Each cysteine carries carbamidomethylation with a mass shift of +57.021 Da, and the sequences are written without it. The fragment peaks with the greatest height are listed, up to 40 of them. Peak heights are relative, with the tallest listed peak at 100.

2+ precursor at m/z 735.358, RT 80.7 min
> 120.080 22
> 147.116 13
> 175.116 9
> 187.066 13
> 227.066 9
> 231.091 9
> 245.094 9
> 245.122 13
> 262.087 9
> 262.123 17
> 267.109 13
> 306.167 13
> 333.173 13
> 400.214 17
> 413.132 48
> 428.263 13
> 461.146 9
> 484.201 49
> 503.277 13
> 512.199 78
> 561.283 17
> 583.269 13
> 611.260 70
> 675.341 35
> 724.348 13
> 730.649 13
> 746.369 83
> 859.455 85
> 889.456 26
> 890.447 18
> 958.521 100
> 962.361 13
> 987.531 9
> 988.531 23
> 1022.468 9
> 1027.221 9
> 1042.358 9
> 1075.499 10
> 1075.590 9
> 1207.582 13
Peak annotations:
333.173  y3
561.283  y5
675.341  y6
746.369  y7
859.455  y8
958.521  y9
227.066  b2
413.132  b4
512.199  b5
611.260  b6
724.348  b7
484.201  a5
583.269  a6
Call: [-17.0265]-QDEGVVIANLDADK (prob. 99%)
PTMs: cyclisation to pyroglutamate on the N-terminus
Calculated monoisotopic mass: 1468.7046 Da
Matched intensity: 64%
Bond coverage: 8 of 13
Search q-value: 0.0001
Measured neutral mass: 1468.701 Da
Order not fixed by the main ion series: Q1-D2, E3-G4, L10-D11, A12-K14

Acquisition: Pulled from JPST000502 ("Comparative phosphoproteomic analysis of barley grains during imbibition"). Protein digestion was performed with trypsin. The mass spectrometer was TripleTOF 5600.